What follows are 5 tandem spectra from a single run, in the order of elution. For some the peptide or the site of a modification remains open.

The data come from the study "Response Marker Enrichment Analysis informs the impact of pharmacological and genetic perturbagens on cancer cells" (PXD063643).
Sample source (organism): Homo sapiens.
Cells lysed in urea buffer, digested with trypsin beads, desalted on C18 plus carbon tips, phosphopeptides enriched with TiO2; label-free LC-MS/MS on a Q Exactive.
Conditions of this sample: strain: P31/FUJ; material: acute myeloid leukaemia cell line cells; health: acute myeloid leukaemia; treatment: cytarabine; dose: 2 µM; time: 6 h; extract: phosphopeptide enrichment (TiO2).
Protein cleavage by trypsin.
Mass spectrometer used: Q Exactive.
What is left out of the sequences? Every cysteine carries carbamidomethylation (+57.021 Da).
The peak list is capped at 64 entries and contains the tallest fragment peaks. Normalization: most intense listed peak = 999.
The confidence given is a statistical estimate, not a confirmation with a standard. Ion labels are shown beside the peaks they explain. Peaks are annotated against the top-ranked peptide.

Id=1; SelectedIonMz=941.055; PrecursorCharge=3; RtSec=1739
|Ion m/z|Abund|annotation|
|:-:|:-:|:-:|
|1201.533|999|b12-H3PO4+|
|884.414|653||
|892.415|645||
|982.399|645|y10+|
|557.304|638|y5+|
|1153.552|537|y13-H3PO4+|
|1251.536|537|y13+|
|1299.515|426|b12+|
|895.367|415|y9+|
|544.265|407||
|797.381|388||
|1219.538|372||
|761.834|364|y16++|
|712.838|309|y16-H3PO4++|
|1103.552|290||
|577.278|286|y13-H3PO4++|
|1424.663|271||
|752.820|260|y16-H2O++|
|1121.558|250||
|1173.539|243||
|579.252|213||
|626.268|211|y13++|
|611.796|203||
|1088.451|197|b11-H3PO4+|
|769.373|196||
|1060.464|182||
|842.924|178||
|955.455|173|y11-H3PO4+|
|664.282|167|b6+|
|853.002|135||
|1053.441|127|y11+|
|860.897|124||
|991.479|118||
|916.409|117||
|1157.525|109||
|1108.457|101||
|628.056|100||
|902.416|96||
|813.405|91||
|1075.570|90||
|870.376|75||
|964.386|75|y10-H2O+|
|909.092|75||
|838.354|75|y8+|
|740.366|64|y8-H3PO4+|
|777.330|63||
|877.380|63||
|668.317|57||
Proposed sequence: ATAS[Phospho]PRPS[Phospho]SGNIPSSPTASGGGS[Phospho]PTSPR
Conf.: 0.60
Alternative assignments: AT[Phospho]ASPRPSS[Phospho]GNIPSSPTASGGGS[Phospho]PTSPR - 0.10; AT[Phospho]ASPRPS[Phospho]SGNIPSSPTASGGGS[Phospho]PTSPR - 0.10; another sequence or form - 0.20
The doubt is over which residue is modified.

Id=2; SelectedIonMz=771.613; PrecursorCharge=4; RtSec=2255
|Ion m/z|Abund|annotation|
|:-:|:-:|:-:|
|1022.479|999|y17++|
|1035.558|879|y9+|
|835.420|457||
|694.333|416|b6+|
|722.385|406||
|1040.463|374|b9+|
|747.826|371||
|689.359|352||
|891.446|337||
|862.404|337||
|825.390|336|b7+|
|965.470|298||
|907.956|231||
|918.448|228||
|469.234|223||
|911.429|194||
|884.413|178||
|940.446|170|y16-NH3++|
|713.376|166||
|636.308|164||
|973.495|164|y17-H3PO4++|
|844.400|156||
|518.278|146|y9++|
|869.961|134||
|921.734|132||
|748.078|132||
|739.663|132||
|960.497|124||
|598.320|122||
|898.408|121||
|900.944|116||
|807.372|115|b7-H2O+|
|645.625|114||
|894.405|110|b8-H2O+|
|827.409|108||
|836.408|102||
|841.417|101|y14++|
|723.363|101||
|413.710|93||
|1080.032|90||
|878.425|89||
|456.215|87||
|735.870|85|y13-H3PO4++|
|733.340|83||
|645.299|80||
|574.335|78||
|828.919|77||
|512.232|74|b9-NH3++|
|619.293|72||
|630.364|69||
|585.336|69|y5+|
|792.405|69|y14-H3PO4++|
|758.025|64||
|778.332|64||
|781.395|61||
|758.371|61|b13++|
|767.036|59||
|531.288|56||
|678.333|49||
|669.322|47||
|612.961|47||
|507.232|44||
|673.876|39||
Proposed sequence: MIHSPQMSQFQSLTHQS[Phospho]PPQQNVQPK
Conf.: 0.60
Alternative assignments: MIHSPQMSQFQSLT[Phospho]HQSPPQQNVQPK - 0.05; another sequence or form - 0.35
The doubt is over which residue is modified.

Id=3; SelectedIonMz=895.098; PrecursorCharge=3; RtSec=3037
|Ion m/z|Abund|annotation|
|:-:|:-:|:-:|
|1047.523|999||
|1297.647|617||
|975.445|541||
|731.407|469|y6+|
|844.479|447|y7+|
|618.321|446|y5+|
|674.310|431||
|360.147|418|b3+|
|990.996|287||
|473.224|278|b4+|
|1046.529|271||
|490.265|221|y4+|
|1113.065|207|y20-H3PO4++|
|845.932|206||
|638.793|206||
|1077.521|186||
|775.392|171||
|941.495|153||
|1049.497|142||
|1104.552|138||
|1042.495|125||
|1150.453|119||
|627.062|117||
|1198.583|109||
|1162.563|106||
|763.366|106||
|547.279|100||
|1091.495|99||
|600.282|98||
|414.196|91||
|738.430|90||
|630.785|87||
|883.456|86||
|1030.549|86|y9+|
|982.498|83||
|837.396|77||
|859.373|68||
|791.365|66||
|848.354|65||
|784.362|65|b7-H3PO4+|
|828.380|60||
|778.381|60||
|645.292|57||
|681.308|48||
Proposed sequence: TEELIES[Phospho]PKLESSEGEIIQTVDR at M+1
Conf.: 0.30
Alternative assignments: TEELIESPKLESS[Phospho]EGEIIQTVDR at M+1 - 0.30; TEELIESPKLES[Phospho]SEGEIIQTVDR at M+1 - 0.25
The doubt is over which residue is modified.

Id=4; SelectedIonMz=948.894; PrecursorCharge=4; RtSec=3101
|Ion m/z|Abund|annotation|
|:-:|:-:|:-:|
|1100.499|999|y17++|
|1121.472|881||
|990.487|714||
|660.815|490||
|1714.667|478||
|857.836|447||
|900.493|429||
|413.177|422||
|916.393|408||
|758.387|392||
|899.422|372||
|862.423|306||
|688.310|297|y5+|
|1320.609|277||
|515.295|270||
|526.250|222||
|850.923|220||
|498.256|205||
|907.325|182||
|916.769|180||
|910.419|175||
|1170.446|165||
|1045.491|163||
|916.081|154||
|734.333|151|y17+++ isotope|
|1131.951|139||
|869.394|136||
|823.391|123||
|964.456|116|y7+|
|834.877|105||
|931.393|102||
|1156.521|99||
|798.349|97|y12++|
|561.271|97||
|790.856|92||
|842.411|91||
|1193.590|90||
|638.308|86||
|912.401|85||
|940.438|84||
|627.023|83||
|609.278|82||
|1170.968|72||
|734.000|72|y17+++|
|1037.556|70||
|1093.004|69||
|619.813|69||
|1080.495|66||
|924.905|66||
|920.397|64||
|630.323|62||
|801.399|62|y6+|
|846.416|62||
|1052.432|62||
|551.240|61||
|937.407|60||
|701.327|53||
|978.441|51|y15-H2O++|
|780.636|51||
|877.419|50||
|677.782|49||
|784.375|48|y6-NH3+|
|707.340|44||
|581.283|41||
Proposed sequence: WKGY[Phospho]DSEDDTWEPEQHLVNCEEYIHDFNR at M+1
Conf.: 0.45
Alternative assignments: WKGYDS[Phospho]EDDTWEPEQHLVNCEEYIHDFNR at M+1 - 0.10; WKGYDSEDDT[Phospho]WEPEQHLVNCEEYIHDFNR at M+1 - 0.05; another sequence or form - 0.40
The doubt is over which residue is modified.

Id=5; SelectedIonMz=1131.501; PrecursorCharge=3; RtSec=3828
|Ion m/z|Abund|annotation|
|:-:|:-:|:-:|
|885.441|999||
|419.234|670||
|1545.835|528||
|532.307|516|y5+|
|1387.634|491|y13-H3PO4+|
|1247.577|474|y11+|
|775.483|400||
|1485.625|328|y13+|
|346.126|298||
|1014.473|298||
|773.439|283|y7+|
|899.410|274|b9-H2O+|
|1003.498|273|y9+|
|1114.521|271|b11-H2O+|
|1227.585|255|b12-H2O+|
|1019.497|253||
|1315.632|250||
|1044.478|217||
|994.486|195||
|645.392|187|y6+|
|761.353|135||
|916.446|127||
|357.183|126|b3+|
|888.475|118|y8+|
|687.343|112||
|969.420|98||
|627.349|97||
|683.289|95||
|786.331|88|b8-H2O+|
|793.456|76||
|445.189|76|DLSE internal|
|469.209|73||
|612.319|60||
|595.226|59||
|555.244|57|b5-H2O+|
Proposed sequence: QDLSEGSSISQLSFAEDIS[Phospho]ADEDDQILSQGK
Conf.: 0.80
Alternative assignments: another sequence or form - 0.20